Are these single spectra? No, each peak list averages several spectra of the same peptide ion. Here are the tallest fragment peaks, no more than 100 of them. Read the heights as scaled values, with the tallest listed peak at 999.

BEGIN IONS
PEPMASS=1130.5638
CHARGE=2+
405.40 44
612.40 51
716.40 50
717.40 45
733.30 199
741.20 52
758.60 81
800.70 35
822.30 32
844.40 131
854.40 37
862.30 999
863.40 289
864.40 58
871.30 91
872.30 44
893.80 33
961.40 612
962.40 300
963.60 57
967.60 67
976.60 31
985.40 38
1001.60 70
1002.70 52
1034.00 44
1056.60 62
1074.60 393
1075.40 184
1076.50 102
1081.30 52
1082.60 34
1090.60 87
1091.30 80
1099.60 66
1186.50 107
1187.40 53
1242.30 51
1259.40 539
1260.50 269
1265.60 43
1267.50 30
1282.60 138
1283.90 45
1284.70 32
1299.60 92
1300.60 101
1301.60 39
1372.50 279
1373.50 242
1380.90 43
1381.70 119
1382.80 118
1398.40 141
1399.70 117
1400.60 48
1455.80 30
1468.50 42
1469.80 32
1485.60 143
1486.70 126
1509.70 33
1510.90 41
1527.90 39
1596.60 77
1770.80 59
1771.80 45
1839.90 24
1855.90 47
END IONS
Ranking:
1) YQINQQLLNALVEQDDAER, almost certain, 99%
Mods: none
Theoretical neutral mass: 2259.1131 Da
Cleavages seen: 9 of 18
From protein: RecBCD enzyme subunit RecC (recC, P07648)
Residues: 878-896
Organism: Escherichia coli
Assignments:
* 733.30 = y6
* 862.30 = y7
* 863.40 = y7 13C
* 871.30 = b7-NH3 or y15(2+)
* 961.40 = y8
* 962.40 = y8 13C
* 1001.60 = b8
* 1002.70 = b8 13C
* 1074.60 = y9
* 1075.40 = y9 13C
* 1186.50 = b10
* 1187.40 = b10 13C
* 1259.40 = y11
* 1260.50 = y11 13C
* 1282.60 = b11-NH3
* 1299.60 = b11
* 1372.50 = y12
* 1373.50 = y12 13C
* 1381.70 = b12-NH3
* 1382.80 = b12-NH3 13C
* 1398.40 = b12
* 1468.50 = y13-NH3
* 1485.60 = y13
* 1486.70 = y13 13C
* 1509.70 = b13-H2O
* 1527.90 = b13
* 1596.60 = y14-NH3
* 1770.80 = b15
* 1771.80 = b15 13C
* 1855.90 = y16

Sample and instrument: Source species: Escherichia coli. Precursors were fragmented using CID. Expect fragment mass errors of up to 0.5 m/z.